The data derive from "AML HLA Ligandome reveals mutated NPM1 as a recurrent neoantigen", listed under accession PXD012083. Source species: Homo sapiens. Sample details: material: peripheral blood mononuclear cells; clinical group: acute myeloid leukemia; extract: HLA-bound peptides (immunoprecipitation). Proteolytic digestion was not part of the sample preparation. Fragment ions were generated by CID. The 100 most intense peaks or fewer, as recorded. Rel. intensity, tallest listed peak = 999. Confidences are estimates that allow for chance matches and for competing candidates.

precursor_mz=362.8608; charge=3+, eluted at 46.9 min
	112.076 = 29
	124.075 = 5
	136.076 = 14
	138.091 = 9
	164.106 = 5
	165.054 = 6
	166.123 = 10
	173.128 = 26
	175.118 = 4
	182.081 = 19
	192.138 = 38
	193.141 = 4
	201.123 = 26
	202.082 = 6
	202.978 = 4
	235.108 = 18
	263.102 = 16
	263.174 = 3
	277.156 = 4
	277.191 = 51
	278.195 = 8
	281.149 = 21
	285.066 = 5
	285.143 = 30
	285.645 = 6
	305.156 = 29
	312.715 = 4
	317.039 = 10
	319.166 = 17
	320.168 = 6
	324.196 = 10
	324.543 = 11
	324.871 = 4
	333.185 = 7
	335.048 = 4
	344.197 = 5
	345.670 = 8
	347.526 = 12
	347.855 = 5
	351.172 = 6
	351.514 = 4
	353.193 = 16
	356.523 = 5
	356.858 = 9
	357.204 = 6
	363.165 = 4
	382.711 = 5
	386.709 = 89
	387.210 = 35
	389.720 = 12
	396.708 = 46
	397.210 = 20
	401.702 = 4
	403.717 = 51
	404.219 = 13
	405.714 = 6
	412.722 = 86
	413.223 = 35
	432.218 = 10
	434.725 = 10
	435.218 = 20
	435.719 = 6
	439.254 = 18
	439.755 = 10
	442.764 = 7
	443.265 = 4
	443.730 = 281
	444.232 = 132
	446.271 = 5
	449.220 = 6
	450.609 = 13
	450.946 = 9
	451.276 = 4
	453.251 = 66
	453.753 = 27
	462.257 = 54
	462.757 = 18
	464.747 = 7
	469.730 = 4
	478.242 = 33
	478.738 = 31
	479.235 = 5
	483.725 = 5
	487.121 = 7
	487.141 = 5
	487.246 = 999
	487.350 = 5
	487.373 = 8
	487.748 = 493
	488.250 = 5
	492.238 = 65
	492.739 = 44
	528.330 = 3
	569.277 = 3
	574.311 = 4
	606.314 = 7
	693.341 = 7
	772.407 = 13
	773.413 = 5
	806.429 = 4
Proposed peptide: ISNPTRHVY (0.99)
PTMs: none
Calculated monoisotopic mass: 1085.5618 Da
Intensity explained: 71%
Bond coverage: 6 of 8
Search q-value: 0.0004
Observed mass: 1085.561 Da
Residues the ladder does not order: P4-T5, R6-H7
What each peak is:
* 487.246 = y(8)^2
* 487.748 = y(8)^2 iso1
* 443.730 = y(7)^2
* 444.232 = y(7)^2 iso1
* 386.709 = y(6)^2
* 453.251 = b(8)^2
* 403.717 = b(7)^2
* 387.210 = y(6)^2 iso1
* 478.242 = y(8)-H2O^2
* 453.753 = b(8)^2 iso1
* 201.123 = b(2)
* 173.128 = a(2)
* 281.149 = y(2)
* 435.218 = y(7)-NH3^2
* 182.081 = y(1)
* 136.076 = immonium Y
* 404.219 = b(7)^2 iso1
* 772.407 = y(6)
* 434.725 = y(7)-H2O^2
* 356.858 = parent-H2O^3
* 435.719 = y(7)-NH3^2 iso1
* 202.082 = internal SN
* 773.413 = y(6) iso1
* 488.250 = y(8)^2 iso2
* 806.429 = b(7)
* 574.311 = y(4)